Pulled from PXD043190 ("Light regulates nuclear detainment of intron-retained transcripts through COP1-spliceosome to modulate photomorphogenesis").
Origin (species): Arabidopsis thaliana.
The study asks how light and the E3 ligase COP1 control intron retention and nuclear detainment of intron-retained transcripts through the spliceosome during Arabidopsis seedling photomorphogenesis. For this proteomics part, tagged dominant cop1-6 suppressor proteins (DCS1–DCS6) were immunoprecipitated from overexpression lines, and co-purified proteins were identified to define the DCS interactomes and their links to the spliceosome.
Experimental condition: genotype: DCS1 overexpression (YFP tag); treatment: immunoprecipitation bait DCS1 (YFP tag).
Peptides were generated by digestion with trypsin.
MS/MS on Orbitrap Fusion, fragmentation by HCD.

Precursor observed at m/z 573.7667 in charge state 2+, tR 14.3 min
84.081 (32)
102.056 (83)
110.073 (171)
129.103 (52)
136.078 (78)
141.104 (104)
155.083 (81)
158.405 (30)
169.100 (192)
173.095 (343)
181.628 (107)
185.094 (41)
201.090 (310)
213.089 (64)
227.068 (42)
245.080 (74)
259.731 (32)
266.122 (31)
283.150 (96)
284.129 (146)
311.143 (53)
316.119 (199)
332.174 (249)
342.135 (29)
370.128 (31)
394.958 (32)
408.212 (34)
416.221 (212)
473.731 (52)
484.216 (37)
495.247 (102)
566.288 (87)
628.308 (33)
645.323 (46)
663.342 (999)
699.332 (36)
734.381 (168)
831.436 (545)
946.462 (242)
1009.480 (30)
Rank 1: AEDPAPASSSSK (firm)
Mods: none
Formula: C46H75N13O21
Precursor mass error: -1.0 ppm
Explained intensity: 84%
Neutral mass: 1145.519 Da
Termini: one end was not made by the enzyme
Residues whose order the peaks leave open: A1-E2, S9-K12
Peak annotations:
Imm-K-NH3: 84.081
Imm-E: 102.056
y1-H2O: 129.103
int PA-CO: 141.104
int PA: 169.100
a2: 173.095
int DP-CO: 185.094
b2: 201.090
int DP: 213.089
int ED-H2O: 227.068
int ED: 245.080
int DPA: 284.129
b3: 316.119
y7++: 332.174
int EDP: 342.135
y4: 408.212
y9++: 416.221
y10++: 473.731
b5: 484.216
y5: 495.247
y6: 566.288
y7-H2O: 645.323
y7: 663.342
y8: 734.381
y9: 831.436
y10: 946.462